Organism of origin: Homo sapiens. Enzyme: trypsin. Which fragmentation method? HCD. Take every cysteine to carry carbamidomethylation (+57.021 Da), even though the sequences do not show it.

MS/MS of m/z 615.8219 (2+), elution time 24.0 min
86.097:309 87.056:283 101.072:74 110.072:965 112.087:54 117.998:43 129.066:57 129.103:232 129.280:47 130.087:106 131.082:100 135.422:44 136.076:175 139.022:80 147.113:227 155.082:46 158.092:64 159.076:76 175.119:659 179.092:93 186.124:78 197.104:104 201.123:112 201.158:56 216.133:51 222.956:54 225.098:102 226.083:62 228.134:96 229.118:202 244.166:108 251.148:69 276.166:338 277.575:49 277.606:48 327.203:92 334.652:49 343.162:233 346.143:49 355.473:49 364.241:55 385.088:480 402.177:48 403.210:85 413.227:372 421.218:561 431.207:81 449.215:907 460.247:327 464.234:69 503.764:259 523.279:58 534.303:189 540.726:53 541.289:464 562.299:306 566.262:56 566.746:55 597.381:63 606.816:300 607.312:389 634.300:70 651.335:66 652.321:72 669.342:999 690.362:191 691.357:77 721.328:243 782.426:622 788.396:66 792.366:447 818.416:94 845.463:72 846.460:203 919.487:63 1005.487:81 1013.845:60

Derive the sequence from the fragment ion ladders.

Neutral mass 1229.629 Da (precursor m/z 615.8219, 2+).

From the C-terminus, the y series, with water plus one proton (19.018) as its origin:
y1 175.119: +156.101 = R
y2 276.166: +101.047 = T
y3 413.227: +137.061 = H
y4 541.289: +128.062 = Q
y5 669.342: +128.053 = Q
y6 782.426: +113.084 = L/I
y7 919.487: +137.061 = H
The whole peptide (MH+) lies 311.15 above the last y ion, matching an unresolved gap

The b ions, taken from the N-terminus, build up from a proton (1.007):
b(n) 449.215: +448.208 = an unresolved gap
b(n) 562.299: +113.084 = L/I
b(n) 690.362: +128.063 = Q
b(n) 818.416: +128.054 = Q
Beyond the last b ion, up to the whole peptide (MH+, less water): 394.21 = an unresolved gap

Putting the steps together: <311.15>HLQQHTR. This is not a full sequence. I and L are not distinguished.

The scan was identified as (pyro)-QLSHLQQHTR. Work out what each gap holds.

311.15: (pyro)-QLS, 311.148 by calculation
Peptide mass: 1229.627 Da (calculated).

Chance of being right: 0.99
Ion assignments: 175.12: y1 | 276.17: y2 | 413.23: y3 | 541.29: y4 | 669.34: y5 | 782.43: y6 | 919.49: y7 | 460.25: y7 2+ | 503.76: y8 2+ | 449.22: b4 | 562.30: b5 | 690.36: b6 | 818.42: b7 | 158.09: y1-NH3 | 523.28: y4-H2O | 651.34: y5-H2O | 652.32: y5-NH3 | 431.21: b4-H2O | 421.22: a4 | 534.30: a5 | 606.82: p-H2O 2+ | 607.31: p-NH3 2+ | 197.10: SH-CO internal | 201.12: LS internal | 225.10: SH internal | 251.15: HL internal | 86.10: imm(L/I) | 101.07: imm(Q) | 110.07: imm(H) | 112.09: imm(R-NH3)